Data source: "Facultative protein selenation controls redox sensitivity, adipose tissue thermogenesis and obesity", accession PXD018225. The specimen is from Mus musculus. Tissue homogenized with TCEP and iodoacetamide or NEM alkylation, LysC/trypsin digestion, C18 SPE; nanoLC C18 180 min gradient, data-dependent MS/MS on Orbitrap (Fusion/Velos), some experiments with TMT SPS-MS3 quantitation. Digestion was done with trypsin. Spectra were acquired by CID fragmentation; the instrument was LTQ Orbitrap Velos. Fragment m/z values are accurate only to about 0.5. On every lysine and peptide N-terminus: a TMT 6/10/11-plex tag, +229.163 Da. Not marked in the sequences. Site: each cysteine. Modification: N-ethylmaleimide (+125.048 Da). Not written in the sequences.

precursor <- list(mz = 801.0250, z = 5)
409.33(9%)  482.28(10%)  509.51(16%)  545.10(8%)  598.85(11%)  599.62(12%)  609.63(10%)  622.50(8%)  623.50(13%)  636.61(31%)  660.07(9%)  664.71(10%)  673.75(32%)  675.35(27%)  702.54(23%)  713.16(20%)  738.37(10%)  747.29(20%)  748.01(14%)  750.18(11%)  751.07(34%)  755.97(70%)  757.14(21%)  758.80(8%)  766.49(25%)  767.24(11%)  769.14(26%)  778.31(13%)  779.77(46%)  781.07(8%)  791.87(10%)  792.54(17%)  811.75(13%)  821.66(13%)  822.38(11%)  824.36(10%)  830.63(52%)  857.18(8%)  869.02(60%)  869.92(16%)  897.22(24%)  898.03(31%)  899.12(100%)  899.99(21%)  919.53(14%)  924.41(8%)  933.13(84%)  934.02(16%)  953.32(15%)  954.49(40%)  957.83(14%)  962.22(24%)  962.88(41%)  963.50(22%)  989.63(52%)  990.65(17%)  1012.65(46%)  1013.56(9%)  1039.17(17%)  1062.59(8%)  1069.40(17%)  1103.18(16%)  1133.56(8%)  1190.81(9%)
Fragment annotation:
- 702.54: y10(2+)
- 830.63: y12(2+)
- 899.12: y13(2+)
- 962.88: y14(2+)
- 1012.65: y15(2+)
- 1069.40: y16(2+)
- 755.97: y18(3+)
- 1190.81: y19(2+)
- 409.33: b3(2+)
- 509.51: b5(2+)
- 623.50: b6(2+)
- 673.75: b7(2+)
- 869.02: b10(2+)
- 933.13: b12(2+)
- 1039.17: b14(2+)
- 1103.18: b15(2+)
Shortlist: {"KTETVCTFQDGALVQHQQWD[-18.0106]GKESTITR": 0.25, "KTETVCTFQDGALVQHQQWDGKEST[-18.0106]ITR": 0.15, "KTETVCTFQDGALVQHQQWDGKESTIT[-18.0106]R": 0.15, "KTETVCTFQDGALVQHQQWDGKES[-18.0106]TITR": 0.15, "none of these": 0.30}
Too few site-determining ions to place the modification firmly.
Precursor neutral mass: 4000.089 Da